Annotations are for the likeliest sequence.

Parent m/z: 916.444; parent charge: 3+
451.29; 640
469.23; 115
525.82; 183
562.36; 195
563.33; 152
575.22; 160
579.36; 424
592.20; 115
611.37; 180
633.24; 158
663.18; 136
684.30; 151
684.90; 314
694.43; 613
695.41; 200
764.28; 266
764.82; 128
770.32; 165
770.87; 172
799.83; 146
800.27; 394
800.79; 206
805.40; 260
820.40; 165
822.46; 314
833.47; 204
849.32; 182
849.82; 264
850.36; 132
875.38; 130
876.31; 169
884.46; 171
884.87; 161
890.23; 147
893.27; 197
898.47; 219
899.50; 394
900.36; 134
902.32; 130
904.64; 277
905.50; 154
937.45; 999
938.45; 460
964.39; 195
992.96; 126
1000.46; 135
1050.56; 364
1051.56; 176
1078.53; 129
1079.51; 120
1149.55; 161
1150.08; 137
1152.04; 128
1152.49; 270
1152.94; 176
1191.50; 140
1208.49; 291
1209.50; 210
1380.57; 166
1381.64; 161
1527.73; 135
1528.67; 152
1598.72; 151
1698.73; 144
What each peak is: y1 (451.29), y5++ (469.23), y6++ (525.82), y2-NH3 (562.36), y7++ or b5-NH3 (575.22), y2 (579.36), b5 (592.20), b6 (663.18), y3 (694.43), y3 isotope (695.41), b7 (764.28), b14++ (764.82), y11++ (770.87), b15++ (800.27), y4-NH3 (805.40), y12++ (820.40), y4 (822.46), b16++ (849.82), b8-H2O or y13-H2O++ (875.38), y13++ (884.46), b8 (893.27), y5 (937.45), y5 isotope (938.45), y15++ (992.96), y6 (1050.56), y6 isotope (1051.56), y17++ (1078.53), y7 (1149.55), y18++ (1152.49), b11 (1208.49), b11 isotope (1209.50), b13 (1380.57), b13 isotope (1381.64), b14 (1527.73), b14 isotope (1528.67), b15 (1598.72)
Shortlist:
1. DDTIM(ox)ATESEVTAFAVLDQDQK(tmtpro) (prob. 0.99)
Modifications: oxidation on M5 and a TMTpro tag on K22
Elemental formula: C110[13C]7H188N26[15N]2O45S
Monoisotopic mass: 2746.3180 Da
Cleavages seen: 17 of 21
Organism: Homo sapiens
Neutral mass: 2746.310 Da

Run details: Sample from Homo sapiens. Sample conditions: strain: Ramos; material: cells; extract: streptavidin enrichment of probe-labelled proteins (protein-directed ABPP); method: TMT multiplex, MS3, Orbitrap; multiplexed conditions: DMSO or competitors FWG-1A, FWG-1B, FWG-2A, FWG-2B (50 µM, 3 h) followed by alkyne probes FWG-3A, FWG-3B, FWG-4A, FWG-4B (10 µM, 1 h); fraction: 04. Enzymatic digestion was performed using trypsin. Fragmentation used: CID. The fragment scans are low resolution (about ±0.5 m/z).